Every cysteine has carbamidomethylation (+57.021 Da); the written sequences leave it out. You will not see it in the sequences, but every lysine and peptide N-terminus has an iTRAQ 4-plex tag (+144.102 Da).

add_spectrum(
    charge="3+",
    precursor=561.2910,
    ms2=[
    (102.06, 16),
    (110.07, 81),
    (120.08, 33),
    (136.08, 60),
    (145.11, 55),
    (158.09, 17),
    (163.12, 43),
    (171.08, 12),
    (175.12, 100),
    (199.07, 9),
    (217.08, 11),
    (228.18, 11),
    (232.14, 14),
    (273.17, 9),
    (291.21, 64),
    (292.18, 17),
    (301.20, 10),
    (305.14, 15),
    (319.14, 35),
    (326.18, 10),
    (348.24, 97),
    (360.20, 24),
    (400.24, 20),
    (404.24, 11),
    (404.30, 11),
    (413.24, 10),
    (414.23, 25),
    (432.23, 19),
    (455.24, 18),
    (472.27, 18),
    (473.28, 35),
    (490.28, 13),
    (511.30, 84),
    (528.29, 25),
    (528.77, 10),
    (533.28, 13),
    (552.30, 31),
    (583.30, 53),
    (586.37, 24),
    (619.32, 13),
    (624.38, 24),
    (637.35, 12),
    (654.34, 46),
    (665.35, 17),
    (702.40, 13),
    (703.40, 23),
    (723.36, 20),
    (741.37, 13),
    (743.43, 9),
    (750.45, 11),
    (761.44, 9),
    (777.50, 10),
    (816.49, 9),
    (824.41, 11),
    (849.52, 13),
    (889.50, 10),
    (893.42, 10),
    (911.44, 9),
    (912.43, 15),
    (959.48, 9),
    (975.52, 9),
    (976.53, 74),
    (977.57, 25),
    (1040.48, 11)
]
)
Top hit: FYQASTSELYGK
How sure: 99%
Mods: only the fixed ones
Chemical formula: C72[13C]6H116N16[15N]2O23
Theoretical neutral mass: 1680.8603 Da
Precursor mass error: -5.4 ppm
Share of listed intensity explained: 40%
Bond coverage: 9 of 11
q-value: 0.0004
Order taken from the database: T6-E8
Explained peaks: 291.21 y1 | 348.24 y2 | 511.30 y3 | 624.38 y4 | 292.18 b1 | 455.24 b2 | 583.30 b3 | 654.34 b4 | 741.37 b5 | 723.36 b5-H2O | 824.41 b6-H2O | 911.44 b7-H2O | 1040.48 b8-H2O | 102.06 Imm-E | 120.08 Imm-F | 136.08 Imm-Y | 145.11 cleaved tag

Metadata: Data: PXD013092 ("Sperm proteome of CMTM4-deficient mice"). Species sampled: Mus musculus. Conditions of this sample: material: sperm; itraq mix: Cmtm4 knockout and wild type. The sample was digested using trypsin. MS/MS acquired on Q Exactive.